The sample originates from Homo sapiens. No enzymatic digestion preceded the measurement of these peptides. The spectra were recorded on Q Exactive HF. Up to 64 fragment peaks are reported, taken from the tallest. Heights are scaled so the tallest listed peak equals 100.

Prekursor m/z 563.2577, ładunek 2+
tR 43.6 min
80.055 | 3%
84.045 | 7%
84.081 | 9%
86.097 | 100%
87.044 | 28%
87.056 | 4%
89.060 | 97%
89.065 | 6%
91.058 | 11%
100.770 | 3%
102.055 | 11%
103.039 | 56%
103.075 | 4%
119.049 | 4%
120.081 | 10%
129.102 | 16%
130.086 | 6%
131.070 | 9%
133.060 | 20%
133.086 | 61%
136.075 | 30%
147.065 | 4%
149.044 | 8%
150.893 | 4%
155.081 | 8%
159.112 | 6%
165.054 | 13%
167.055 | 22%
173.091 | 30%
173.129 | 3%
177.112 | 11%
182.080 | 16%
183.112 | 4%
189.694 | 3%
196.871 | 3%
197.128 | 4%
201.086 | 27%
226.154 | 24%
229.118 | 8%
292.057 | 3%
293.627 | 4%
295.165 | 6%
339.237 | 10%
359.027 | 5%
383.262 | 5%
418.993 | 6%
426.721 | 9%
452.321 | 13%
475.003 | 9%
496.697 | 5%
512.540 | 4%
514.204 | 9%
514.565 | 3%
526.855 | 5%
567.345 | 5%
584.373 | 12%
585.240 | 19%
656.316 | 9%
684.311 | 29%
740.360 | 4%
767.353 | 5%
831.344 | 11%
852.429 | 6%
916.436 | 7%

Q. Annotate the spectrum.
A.
mz,ion
182.080,y_1
295.165,y_2
514.204,b_4
585.240,b_5
684.311,b_6
831.344,b_7
84.045,a_1
656.316,a_6
86.097,immonium L/I
136.075,immonium Y

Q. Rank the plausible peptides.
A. (pyro)-QMDRAVM(ox)LY
Assignment confidence: almost certain